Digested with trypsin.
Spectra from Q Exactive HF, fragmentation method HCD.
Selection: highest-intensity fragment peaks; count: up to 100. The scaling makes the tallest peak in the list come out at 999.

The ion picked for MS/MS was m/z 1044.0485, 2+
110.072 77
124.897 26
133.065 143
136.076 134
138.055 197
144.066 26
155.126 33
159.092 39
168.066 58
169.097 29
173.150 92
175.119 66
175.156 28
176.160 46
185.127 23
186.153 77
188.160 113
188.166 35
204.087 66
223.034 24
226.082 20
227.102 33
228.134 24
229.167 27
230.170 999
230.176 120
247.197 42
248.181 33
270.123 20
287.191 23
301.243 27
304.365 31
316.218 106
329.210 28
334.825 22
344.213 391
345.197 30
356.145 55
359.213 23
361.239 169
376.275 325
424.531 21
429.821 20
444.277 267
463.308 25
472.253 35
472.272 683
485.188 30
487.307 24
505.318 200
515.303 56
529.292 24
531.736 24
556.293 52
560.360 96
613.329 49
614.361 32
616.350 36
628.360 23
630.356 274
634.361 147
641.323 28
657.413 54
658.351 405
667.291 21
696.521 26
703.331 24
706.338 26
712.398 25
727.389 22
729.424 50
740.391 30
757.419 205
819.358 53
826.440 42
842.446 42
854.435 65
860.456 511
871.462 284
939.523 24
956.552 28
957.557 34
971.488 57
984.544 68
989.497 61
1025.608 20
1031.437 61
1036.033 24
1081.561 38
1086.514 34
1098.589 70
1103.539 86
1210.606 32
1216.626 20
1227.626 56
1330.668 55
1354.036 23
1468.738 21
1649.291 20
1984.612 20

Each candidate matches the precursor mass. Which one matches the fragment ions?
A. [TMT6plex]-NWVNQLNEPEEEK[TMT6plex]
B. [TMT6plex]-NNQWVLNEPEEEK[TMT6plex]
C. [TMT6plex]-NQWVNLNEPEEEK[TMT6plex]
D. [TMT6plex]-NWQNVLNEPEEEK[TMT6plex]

[TMT6plex]-NQWVNLNEPEEEK[TMT6plex], option C. b and y ions matched to peaks: 12 for A, 13 for B, 16 for C and 13 for D.

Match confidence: 0.99
Peak annotations:
159.092	imm(W)
227.102	int. EP
228.134	int. NL
230.170	intact tag
316.218	a1
344.213	b1
356.145	int. EPE
376.275	y1
444.277	a2
472.272	b2
485.188	int. EPEE
487.307	y2-H2O
505.318	y2
616.350	y3-H2O
630.356	a3
634.361	y3
641.323	b3-NH3
658.351	b3
729.424	a4
740.391	b4-NH3
757.419	b4
842.446	y5-H2O
854.435	b5-NH3
860.456	y5
871.462	b5
956.552	a6
957.557	a6 13C
971.488	y6-H2O
984.544	b6
989.497	y6
1081.561	b7-NH3
1086.514	y7-NH3
1098.589	b7
1103.539	y7
1210.606	b8-NH3
1216.626	y8
1227.626	b8
1330.668	y9